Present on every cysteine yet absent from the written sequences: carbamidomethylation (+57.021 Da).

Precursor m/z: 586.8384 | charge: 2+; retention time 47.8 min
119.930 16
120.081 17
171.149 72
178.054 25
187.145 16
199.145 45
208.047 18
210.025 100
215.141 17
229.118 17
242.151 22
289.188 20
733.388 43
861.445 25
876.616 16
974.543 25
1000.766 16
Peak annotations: {"289.188": "y3 +AAK", "733.388": "y7", "861.445": "y8 +Q", "974.543": "y9 +L", "199.145": "b2 +VV", "171.149": "a2", "242.151": "LQ internal"}
Peptide matches:
  VVLQAMIEAAK 0.45
  VVLQAMLEAAK 0.45
I/L variants: identical fragment masses.

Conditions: Proteolytic enzyme: trypsin. The instrument was Q Exactive, and the fragmentation method was HCD.